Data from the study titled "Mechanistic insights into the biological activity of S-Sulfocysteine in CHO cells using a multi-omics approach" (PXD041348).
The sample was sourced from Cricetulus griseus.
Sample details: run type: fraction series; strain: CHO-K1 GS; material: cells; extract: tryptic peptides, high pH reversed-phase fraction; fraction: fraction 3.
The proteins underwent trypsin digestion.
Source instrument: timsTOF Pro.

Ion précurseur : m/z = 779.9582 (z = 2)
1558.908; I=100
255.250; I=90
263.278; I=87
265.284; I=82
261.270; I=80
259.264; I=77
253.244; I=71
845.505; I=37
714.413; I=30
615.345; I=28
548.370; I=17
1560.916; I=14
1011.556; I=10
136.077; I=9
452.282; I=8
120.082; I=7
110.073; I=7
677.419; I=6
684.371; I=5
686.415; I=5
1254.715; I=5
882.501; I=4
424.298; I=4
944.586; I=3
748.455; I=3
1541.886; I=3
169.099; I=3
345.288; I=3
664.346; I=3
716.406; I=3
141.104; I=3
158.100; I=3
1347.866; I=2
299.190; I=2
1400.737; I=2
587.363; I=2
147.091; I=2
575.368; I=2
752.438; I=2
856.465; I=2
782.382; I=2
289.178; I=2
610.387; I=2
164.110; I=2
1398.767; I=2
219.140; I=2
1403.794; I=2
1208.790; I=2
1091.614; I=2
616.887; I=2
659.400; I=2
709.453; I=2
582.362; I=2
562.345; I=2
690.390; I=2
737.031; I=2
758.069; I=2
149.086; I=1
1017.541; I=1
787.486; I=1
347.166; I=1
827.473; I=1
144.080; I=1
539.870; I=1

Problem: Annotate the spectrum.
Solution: 548.370 (y2 +PK[TMTpro]), 677.419 (y3 +E), 748.455 (y4 +A), 845.505 (y5 +P), 944.586 (y6 +V), 452.282 (b1 +[TMTpro]-F), 615.345 (b2 +Y), 714.413 (b3 +V), 882.501 (b5 +PA), 1011.556 (b6 +E), 659.400 (y3-H2O), 587.363 (a2), 686.415 (a3), 1558.908 (parent), 120.082 (immonium F), 136.077 (immonium Y)

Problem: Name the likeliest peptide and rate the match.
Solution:
1. [TMTpro]-FYVPAEPK[TMTpro]	high, 99%